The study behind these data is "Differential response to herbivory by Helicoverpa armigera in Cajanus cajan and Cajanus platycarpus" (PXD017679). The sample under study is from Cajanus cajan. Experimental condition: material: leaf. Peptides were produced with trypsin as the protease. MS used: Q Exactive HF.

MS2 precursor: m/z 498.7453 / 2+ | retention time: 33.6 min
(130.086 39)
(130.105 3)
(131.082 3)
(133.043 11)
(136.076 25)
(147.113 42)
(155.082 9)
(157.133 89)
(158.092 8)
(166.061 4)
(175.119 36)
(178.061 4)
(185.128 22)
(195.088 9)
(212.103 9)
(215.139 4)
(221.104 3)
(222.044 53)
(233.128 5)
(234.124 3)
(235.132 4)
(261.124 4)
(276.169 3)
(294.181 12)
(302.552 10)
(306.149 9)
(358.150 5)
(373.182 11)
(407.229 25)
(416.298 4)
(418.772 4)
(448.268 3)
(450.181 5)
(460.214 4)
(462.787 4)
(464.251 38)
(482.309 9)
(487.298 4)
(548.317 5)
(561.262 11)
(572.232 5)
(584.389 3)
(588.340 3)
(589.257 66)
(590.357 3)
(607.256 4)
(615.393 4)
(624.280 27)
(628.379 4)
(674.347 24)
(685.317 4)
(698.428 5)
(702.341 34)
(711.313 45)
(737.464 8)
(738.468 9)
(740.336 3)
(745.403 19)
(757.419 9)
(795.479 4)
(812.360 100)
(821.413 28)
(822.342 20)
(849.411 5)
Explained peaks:
mz,ion
147.113,y1
407.229,y3
464.251,y4
624.280,y5
711.313,y6
812.360,y7
185.128,b2
130.086,y1-17
607.256,y5-17
157.133,a2
155.082,int GP
215.139,int LT
233.128,int PY-28
261.124,int PY
133.043,imm(C(cam))
136.076,imm(Y)
Top hit: ALTSC[Carbamidomethyl]GPYK
Conf.: 0.99
Modifications: carbamidomethylation on C5; Chemical formula: C43H69N11O14S; Intensity explained: 49%; Bonds covered: 6 of 8; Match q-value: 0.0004; Organism: Cajanus cajan